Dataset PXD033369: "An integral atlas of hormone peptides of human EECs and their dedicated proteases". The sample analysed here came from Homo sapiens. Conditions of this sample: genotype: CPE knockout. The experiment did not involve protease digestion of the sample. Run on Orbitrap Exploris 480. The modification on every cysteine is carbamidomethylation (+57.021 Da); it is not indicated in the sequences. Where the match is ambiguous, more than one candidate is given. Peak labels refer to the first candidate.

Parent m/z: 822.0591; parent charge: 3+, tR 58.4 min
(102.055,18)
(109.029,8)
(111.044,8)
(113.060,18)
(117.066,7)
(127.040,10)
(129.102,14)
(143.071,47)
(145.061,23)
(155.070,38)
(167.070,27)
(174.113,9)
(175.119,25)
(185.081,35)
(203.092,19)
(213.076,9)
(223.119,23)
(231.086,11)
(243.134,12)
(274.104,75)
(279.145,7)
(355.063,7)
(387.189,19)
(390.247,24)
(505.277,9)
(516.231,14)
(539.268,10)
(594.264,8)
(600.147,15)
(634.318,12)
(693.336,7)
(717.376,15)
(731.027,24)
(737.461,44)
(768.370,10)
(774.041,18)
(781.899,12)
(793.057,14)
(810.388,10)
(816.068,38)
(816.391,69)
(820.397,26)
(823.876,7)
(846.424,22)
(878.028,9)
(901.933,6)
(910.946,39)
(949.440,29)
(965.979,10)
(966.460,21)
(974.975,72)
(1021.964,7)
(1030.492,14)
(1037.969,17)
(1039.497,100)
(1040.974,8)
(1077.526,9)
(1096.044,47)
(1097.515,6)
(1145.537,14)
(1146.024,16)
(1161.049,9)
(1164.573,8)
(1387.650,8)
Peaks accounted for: y1 = 175.119, y3 = 390.247, y4 = 505.277, y5 = 634.318, y6 = 820.397, y7 = 949.440, y8 = 1077.526, y8^2 = 539.268, y9 = 1164.573, y11^2 = 717.376, y12^2 = 781.899, y13^2 = 846.424, y14^2 = 910.946, y15^2 = 974.975, y16^2 = 1039.497, y17^2 = 1096.044, y17^3 = 731.027, y18^3 = 774.041, b2 = 145.061, b3 = 274.104, b4 = 387.189, b5 = 516.231, b10^2 = 594.264, b12 = 1387.650, b17^2 = 1037.969, b19^2 = 1145.537, y14-H2O^2 = 901.933, y15-H2O^2 = 965.979, y15-NH3^2 = 966.460, y16-H2O^2 = 1030.492, a2 = 117.066, parent-NH3^3 = 816.391, internal EL = 243.134, E immonium = 102.055
Proposed sequence: SGELEQEEERLSKEWEDSKR
Chance of being right: 99%
PTMs: none | Calculated monoisotopic mass: 2463.1514 Da | Error: +1.7 ppm | Intensity explained: 63% | Backbone bonds with an ion: 17 of 19 | Protein match: Chromogranin-A (CHGA, P10645) | Observed mass: 2463.155 Da